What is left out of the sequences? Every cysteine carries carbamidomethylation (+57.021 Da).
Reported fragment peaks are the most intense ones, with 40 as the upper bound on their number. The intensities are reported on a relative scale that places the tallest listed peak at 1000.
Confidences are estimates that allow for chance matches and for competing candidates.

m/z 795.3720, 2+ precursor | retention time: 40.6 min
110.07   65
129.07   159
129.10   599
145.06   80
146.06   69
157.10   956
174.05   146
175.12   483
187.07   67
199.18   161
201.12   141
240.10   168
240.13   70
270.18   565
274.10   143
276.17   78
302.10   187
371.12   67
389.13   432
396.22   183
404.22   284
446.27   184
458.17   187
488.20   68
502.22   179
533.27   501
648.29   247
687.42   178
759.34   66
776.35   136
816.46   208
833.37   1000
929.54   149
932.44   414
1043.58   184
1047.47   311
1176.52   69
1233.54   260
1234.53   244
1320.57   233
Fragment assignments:
y1	175.12
y2	276.17
y4	404.22
y5	533.27
y6	648.29
y7	776.35
y8	833.37
y9	932.44
y10	1047.47
y11	1176.52
y13	1320.57
b1	157.10
b2	270.18
b4-H2O	396.22
a1	129.10
int. GA	129.07
int. SG	145.06
int. GE	187.07
int. LS	201.12
int. SGE	274.10
int. GED	302.10
int. SGED	389.13
Match: [Carbamyl]-LLSGEDVGQDEGATR
Match probability: 0.99
Backbone bonds with an ion: 12 of 14

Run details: Species of origin: Homo sapiens. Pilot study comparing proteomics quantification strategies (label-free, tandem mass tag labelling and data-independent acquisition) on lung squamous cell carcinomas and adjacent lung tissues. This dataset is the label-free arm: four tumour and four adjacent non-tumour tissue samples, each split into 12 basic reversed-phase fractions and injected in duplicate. Sample details: material: lung tissue; clinical group: adjacent non-tumor lung; method: label-free LC-MS/MS, Q Exactive, basic reversed-phase fractionation; fraction: bRPLC fraction 09. Proteolysis was carried out with trypsin. Precursor fragmentation: HCD.